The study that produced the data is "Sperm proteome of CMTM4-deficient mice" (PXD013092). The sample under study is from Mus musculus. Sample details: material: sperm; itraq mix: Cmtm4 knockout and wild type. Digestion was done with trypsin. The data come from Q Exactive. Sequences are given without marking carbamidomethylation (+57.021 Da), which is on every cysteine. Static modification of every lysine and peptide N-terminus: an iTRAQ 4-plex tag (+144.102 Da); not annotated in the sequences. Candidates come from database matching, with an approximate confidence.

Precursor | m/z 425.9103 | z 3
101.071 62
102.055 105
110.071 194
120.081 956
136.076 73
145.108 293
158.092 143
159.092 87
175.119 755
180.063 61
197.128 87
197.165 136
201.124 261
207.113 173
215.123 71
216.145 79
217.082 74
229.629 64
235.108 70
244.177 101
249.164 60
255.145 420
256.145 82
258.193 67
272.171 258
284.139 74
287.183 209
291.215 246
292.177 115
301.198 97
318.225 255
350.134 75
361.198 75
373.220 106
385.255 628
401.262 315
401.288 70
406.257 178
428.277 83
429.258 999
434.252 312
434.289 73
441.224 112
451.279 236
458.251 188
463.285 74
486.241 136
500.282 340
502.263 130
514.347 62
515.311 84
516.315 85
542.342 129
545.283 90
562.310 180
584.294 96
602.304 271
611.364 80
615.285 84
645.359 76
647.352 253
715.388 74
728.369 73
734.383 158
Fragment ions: 175.119 = y1 | 272.171 = y2 | 385.255 = y3 | 500.282 = y4 | 647.352 = y5 | 734.383 = y6 | 244.177 = b1 | 301.198 = b2 | 429.258 = b3 | 542.342 = b4 | 158.092 = y1-17 | 255.145 = y2-17 | 611.364 = b5-18 | 401.262 = a3 | 514.347 = a4 | 201.124 = IS internal | 207.113 = SF-28 internal | 235.108 = SF internal | 350.134 = SFD internal | 101.071 = immonium Q | 120.081 = immonium F | 145.108 = intact tag
Possible identities:
* VGQISFDLPR (99%)
Mods: only the fixed ones
Bonds covered: 9 of 9
Protein match: Mitochondrial inner membrane m-AAA protease component AFG3L2 (Afg3l2, Q8JZQ2)
Order not fixed by the main ion series: none